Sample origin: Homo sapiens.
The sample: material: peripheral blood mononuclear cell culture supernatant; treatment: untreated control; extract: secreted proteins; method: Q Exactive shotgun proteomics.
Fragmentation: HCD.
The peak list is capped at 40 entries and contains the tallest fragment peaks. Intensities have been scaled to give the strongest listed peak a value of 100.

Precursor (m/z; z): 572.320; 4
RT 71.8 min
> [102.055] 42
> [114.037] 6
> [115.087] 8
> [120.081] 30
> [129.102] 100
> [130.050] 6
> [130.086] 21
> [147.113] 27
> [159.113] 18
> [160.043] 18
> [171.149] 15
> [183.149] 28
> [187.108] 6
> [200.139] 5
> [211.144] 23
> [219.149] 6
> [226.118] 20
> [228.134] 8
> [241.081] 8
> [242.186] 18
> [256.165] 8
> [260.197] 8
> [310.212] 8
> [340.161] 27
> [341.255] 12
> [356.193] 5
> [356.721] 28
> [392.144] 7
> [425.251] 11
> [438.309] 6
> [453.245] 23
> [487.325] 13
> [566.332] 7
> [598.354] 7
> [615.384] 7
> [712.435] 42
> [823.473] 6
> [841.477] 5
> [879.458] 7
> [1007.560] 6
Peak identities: 102.055 = immonium E, 120.081 = immonium F, 129.102 = y1-H2O, 130.086 = y1-NH3, 147.113 = y1, 242.186 = y2-H2O, 260.197 = y2, 310.212 = PLV internal, 340.161 = PQN internal, 356.193 = QNL internal, 356.721 = y6++, 392.144 = FDE internal, 438.309 = KPLV internal, 453.245 = PQNL internal, 487.325 = y4, 566.332 = PQNLI internal, 598.354 = y5-NH3, 615.384 = y5, 712.435 = y6, 823.473 = y7-H2O, 841.477 = y7
First choice: [+42.0106]-AKVFDEFKPLVEEPQNLIK
How sure: 90%
PTMs: acetylation on the N-terminus; Explained intensity: 67%; Bond coverage: 6 of 18; Taxon: Homo sapiens; Precursor neutral mass: 2285.251 Da